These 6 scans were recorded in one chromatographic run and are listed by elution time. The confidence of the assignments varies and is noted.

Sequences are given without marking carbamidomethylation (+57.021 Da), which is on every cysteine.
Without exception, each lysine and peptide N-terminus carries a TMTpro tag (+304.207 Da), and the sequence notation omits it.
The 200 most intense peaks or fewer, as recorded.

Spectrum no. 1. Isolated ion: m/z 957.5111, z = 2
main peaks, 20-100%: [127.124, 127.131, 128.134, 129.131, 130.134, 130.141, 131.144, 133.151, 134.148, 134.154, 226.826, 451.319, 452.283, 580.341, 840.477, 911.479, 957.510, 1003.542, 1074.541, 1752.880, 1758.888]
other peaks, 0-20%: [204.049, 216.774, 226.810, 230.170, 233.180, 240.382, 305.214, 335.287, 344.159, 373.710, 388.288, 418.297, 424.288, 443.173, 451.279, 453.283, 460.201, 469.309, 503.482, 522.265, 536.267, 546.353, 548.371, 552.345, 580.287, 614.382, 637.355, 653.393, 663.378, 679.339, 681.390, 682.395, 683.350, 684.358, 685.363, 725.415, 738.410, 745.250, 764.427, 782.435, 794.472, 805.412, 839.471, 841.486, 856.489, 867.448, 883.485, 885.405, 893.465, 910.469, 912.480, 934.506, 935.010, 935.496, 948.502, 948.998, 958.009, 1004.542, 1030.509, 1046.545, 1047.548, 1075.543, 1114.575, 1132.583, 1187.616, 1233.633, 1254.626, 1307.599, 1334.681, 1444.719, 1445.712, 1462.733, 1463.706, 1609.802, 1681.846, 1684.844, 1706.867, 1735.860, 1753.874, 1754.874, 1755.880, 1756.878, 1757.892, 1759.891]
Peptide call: FQTTEYPT[Formyl]YK
Posterior probability: 0.90
Modifications: formylation on T8 | Formula: C77[13C]14H134N14[15N]4O26 | Calculated mass: 1913.0068 Da | Error: +0.5 ppm | Matched intensity: 78% | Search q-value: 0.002 | Precursor neutral mass: 1913.008 Da
Interpreted peaks: tag reporter at 127.124 | tag reporter at 127.131 | tag reporter at 128.134 | tag reporter at 129.131 | tag reporter at 130.134 | tag reporter at 130.141 | tag reporter at 131.144 | tag reporter at 133.151 | tag reporter at 134.148 | tag reporter at 134.154 | intact tag at 305.214 | a1 at 424.288 | y1 at 451.319 | b1 at 452.283 | b1 M+1 at 453.283 | int. QTTE at 460.201 | a2 at 552.345 | b2 at 580.341 | y2 at 614.382 | a3 at 653.393 | b3-H2O at 663.378 | b3 at 681.390 | b3 M+1 at 682.395 | y3-H2O at 725.415 | b4-H2O at 764.427 | b4 at 782.435 | y4 at 840.477 | y4 M+1 at 841.486 | a5 at 883.485 | b5-H2O at 893.465 | b5 at 911.479 | b5 M+1 at 912.480 | parent-H2O^2 at 948.502 | parent-H2O^2 M+1 at 948.998 | parent^2 at 957.510 | parent^2 M+1 at 958.009 | y5 at 1003.542 | y5 M+1 at 1004.542 | a6 at 1046.545 | a6 M+1 at 1047.548 | b6 at 1074.541 | b6 M+1 at 1075.543 | y6-H2O at 1114.575 | y6 at 1132.583 | y7 at 1233.633 | y8 at 1334.681 | y9-H2O at 1444.719 | y9 at 1462.733 | b9 at 1463.706

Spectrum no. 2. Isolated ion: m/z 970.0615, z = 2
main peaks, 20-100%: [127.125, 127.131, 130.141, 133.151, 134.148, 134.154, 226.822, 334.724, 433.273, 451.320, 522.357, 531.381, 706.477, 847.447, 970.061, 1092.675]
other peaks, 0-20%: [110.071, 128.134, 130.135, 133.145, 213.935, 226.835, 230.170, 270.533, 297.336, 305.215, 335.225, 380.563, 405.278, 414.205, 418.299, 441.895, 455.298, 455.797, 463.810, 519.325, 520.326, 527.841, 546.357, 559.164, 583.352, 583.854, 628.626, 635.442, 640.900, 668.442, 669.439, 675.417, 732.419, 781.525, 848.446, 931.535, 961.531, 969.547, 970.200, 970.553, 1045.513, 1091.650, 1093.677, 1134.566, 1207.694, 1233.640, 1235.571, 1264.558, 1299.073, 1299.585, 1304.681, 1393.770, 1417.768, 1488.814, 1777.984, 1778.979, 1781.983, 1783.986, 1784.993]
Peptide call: QLGEDPW[Trp->Kynurenin]VAIAK
Posterior probability: 0.90
Modifications: oxidation to kynurenine on W7 | Formula: C76[13C]14H145N17[15N]4O25 | Calculated mass: 1938.1072 Da | Error: +0.7 ppm | Matched intensity: 61% | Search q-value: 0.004 | Precursor neutral mass: 1938.108 Da
Interpreted peaks: tag reporter at 127.125 | tag reporter at 127.131 | tag reporter at 128.134 | tag reporter at 130.135 | tag reporter at 130.141 | tag reporter at 133.145 | tag reporter at 133.151 | tag reporter at 134.148 | tag reporter at 134.154 | intact tag at 305.215 | a1 at 405.278 | b1 at 433.273 | y1 at 451.320 | y2 at 522.357 | b2 at 546.357 | y3 at 635.442 | y4 at 706.477 | b4 at 732.419 | b5 at 847.447 | b5 M+1 at 848.446 | parent^2 at 970.061 | y7 at 1092.675 | y7 M+1 at 1093.677 | b7 at 1134.566 | y8 at 1207.694 | b8 at 1233.640 | b9 at 1304.681 | y10 at 1393.770 | b10 at 1417.768 | b11 at 1488.814

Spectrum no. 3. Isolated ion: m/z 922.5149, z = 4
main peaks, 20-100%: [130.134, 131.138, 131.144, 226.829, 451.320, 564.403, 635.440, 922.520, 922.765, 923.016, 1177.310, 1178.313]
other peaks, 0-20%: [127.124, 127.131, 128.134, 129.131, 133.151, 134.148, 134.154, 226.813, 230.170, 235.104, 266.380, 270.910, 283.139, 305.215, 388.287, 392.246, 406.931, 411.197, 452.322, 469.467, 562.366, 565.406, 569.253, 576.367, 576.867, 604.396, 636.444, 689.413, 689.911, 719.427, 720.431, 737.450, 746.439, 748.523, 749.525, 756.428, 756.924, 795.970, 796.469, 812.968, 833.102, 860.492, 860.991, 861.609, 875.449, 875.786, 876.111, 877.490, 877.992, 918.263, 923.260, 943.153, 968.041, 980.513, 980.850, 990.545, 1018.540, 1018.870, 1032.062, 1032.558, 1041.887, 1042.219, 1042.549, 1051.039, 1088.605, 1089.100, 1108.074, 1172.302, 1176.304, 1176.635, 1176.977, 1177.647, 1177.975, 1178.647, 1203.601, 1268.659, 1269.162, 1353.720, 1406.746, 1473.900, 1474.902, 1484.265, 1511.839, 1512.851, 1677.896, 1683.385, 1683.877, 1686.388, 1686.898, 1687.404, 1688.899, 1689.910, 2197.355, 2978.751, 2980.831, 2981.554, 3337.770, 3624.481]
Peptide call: no confident match
Precursor neutral mass: 3686.030 Da

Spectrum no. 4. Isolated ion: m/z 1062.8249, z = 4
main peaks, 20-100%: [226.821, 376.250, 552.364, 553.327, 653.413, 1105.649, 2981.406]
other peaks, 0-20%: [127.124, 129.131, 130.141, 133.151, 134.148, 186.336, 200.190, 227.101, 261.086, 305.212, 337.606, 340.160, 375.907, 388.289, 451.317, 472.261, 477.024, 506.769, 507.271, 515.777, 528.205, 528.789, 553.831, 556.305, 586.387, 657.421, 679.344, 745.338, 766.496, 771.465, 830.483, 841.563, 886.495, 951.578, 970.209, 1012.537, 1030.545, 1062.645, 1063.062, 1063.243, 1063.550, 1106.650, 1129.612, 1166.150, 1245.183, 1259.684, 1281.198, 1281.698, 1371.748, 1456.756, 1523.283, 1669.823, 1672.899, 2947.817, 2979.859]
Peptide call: APLANN[Deamidated]GSVLEQSTPNKWPEWDVPGGQLTTK
Posterior probability: 0.98
Modifications: deamidation on N6 | Formula: C172[13C]21H302N42[15N]6O58 | Calculated mass: 4247.2684 Da | Error: +0.5 ppm | Matched intensity: 60% | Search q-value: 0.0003 | Precursor neutral mass: 4247.270 Da
Interpreted peaks: tag reporter at 127.124 | tag reporter at 129.131 | tag reporter at 130.141 | tag reporter at 133.151 | tag reporter at 134.148 | int. PE at 227.101 | intact tag at 305.212 | int. PGGQ at 340.160 | b1 at 376.250 | y1 at 451.317 | int. PEWD at 528.205 | y2 at 552.364 | y8^2 at 553.327 | y8^2 M+1 at 553.831 | b3 at 586.387 | y3 at 653.413 | b4 at 657.421 | y4 at 766.496 | b5 at 771.465 | int. PNKW at 830.483 | b6 at 886.495 | y6 at 951.578 | b8-H2O at 1012.537 | b8 at 1030.545 | y8 at 1105.649 | y8 M+1 at 1106.650 | b9 at 1129.612 | b17^2 at 1166.150 | y17^2 at 1281.198 | y17^2 M+1 at 1281.698 | b11 at 1371.748 | b21-NH3^2 at 1456.756 | y25-H2O^2 at 1672.899

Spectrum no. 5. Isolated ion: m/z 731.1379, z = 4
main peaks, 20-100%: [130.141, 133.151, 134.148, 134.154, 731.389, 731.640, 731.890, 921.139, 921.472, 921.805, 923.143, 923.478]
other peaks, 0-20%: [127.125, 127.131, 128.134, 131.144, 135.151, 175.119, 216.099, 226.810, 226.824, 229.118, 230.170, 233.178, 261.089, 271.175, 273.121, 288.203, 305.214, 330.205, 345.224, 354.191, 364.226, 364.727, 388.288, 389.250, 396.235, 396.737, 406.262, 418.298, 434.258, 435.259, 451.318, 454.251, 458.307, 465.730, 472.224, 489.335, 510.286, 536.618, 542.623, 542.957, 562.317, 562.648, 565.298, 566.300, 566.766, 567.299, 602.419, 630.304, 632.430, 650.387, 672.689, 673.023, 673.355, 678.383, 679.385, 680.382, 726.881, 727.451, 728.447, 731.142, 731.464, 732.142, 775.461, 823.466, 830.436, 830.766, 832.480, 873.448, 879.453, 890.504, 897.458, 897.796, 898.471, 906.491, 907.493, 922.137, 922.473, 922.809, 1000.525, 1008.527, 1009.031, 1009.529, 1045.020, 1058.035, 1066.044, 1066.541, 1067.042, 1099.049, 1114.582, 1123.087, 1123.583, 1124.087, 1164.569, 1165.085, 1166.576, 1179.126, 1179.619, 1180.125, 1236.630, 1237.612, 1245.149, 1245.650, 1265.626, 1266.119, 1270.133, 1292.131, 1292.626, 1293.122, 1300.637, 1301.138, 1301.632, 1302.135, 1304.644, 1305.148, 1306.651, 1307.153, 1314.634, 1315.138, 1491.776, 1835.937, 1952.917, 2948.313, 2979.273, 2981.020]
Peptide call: EMLLDAMENPEKYPQLTIR with a sodium ion in place of a proton (+21.982 Da) (unlocalised)
Posterior probability: 0.90
Precursor neutral mass: 2920.522 Da
Interpreted peaks: tag reporter at 127.125 | tag reporter at 127.131 | tag reporter at 128.134 | tag reporter at 130.141 | tag reporter at 131.144 | tag reporter at 133.151 | tag reporter at 134.148 | tag reporter at 134.154 | tag reporter at 135.151 | y1 at 175.119 | y2-NH3 at 271.175 | y2 at 288.203 | intact tag at 305.214 | y6^2 at 364.226 | y6^2 M+1 at 364.727 | y3 at 389.250 | a1 at 406.262 | b1 at 434.258 | b1 M+1 at 435.259 | y11^3 at 562.317 | y11^3 M+1 at 562.648 | b2 at 565.298 | b2 M+1 at 566.300 | b2 M+2 at 567.299 | a3 at 650.387 | y14^3 at 672.689 | b3 at 678.383 | b3 M+1 at 679.385 | b3 M+2 at 680.382 | parent-NH3^4 at 726.881 | y6 at 727.451 | parent^4 at 731.142 | y7 at 890.504 | b5 at 906.491 | b5 M+1 at 907.493 | y14^2 at 1008.527 | y14^2 M+1 at 1009.031 | y14^2 M+2 at 1009.529 | y15^2 at 1066.044 | y15^2 M+1 at 1066.541 | y15^2 M+2 at 1067.042 | y17^2 at 1179.126 | y17^2 M+1 at 1179.619 | y17^2 M+2 at 1180.125 | b8 at 1237.612

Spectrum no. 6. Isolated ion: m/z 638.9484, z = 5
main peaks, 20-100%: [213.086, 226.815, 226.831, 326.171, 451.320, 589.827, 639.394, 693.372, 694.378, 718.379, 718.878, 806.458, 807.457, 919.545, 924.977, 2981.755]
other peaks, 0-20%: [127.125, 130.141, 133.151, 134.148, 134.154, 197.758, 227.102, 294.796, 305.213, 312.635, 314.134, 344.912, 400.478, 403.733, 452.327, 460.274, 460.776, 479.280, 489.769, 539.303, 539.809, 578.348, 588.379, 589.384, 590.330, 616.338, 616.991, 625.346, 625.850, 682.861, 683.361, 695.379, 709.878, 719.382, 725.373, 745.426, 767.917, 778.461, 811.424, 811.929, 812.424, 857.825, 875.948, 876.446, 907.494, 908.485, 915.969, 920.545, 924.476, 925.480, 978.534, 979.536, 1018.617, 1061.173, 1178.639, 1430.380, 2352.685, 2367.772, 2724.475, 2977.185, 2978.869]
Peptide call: SSVDILVPDLPESVADATVATW[Dioxidation]HK
Posterior probability: 0.40
Could also be: other - 0.60
Precursor neutral mass: 3189.706 Da
Interpreted peaks: tag reporter at 127.125 | tag reporter at 130.141 | tag reporter at 133.151 | tag reporter at 134.148 | tag reporter at 134.154 | int. PD at 213.086 | int. PE at 227.102 | intact tag at 305.213 | int. PES at 314.134 | int. PDL at 326.171 | y3^2 at 403.733 | y1 at 451.320 | y1 M+1 at 452.327 | b2 at 479.280 | y5^2 at 489.769 | y6^2 at 539.303 | y6^2 M+1 at 539.809 | b3 at 578.348 | y2 at 588.379 | y2 M+1 at 589.384 | y7^2 at 589.827 | y7^2 M+1 at 590.330 | y8-H2O^2 at 616.338 | y8^2 at 625.346 | y8^2 M+1 at 625.850 | y9^2 at 682.861 | y9^2 M+1 at 683.361 | b4 at 693.372 | b4 M+1 at 694.378 | b4 M+2 at 695.379 | y10^2 at 718.379 | y10^2 M+1 at 718.878 | y10^2 M+2 at 719.382 | y11^2 at 767.917 | a5 at 778.461 | b5 at 806.458 | b5 M+1 at 807.457 | y12^2 at 811.424 | y12^2 M+1 at 811.929 | y12^2 M+2 at 812.424 | y13^2 at 875.948 | y13^2 M+1 at 876.446 | y4 at 907.494 | y14-NH3^2 at 915.969 | b6 at 919.545 | b6 M+1 at 920.545 | y14^2 at 924.476 | y14^2 M+1 at 924.977 | y14^2 M+2 at 925.480 | y5 at 978.534 | y5 M+1 at 979.536 | b7 at 1018.617 | y7 at 1178.639

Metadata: Proteolysis: trypsin. The instrument was Orbitrap Fusion Lumos.